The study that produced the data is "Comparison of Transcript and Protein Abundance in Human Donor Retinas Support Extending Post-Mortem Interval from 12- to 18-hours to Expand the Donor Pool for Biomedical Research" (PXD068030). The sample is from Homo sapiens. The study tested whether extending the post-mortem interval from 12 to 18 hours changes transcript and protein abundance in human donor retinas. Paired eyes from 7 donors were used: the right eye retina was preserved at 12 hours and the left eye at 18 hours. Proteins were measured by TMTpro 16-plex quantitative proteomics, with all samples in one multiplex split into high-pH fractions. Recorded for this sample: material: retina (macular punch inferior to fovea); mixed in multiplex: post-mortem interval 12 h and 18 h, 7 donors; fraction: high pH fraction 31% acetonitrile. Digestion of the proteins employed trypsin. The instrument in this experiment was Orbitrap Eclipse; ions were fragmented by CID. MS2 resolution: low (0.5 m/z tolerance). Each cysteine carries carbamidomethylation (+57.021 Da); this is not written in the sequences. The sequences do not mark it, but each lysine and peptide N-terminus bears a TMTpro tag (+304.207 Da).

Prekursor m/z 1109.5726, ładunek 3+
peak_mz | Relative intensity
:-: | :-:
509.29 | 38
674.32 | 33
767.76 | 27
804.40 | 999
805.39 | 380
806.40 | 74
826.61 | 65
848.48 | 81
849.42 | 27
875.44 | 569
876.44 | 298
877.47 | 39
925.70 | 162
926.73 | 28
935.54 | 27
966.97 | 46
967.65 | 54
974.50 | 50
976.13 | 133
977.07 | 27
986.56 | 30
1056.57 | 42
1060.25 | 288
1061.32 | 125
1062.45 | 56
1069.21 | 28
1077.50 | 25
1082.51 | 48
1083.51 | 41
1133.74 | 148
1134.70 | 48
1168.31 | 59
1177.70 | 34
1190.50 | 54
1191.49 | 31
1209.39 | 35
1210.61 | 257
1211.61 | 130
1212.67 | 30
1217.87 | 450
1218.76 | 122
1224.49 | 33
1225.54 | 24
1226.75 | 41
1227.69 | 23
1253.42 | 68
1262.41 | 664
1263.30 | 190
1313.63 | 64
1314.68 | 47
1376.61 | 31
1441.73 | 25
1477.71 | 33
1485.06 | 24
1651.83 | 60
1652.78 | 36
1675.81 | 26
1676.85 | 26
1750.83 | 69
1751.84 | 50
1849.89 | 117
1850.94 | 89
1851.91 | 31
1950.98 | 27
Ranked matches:
1) GFPEISFQPSSAVVVTWESVAPYQGPSR (prob. 99%)
PTMs: only the fixed ones
Elemental formula: C147[13C]7H229N35[15N]2O45
Calculated mass: 3325.6944 Da
Precursor mass error: +0.5 ppm
Cleavages seen: 14 of 27
Protein: Nidogen-1 (NID1, P14543)
Location: 141-168
Species: Homo sapiens
Identified fragments: b2 = 509.29, y7 = 804.40, y7 isotope = 805.39, b5 = 848.48, b5 isotope = 849.42, y8 = 875.44, y8 isotope = 876.44, b15++ = 925.70, b6 = 935.54, y9 = 974.50, b16++ = 976.13, b17-H2O++ = 1060.25, b17++ = 1069.21, b7 = 1082.51, b7 isotope = 1083.51, b18++ = 1133.74, y11 = 1190.50, y11 isotope = 1191.49, b8 = 1210.61, b8 isotope = 1211.61, b20-H2O++ = 1217.87, b20++ = 1226.75, b21++ = 1262.41, y12 = 1376.61, y13 = 1477.71, b13 = 1651.83, b13 isotope = 1652.78, y15 = 1675.81, y15 isotope = 1676.85, b14 = 1750.83, b14 isotope = 1751.84, b15 = 1849.89, b15 isotope = 1850.94, b16 = 1950.98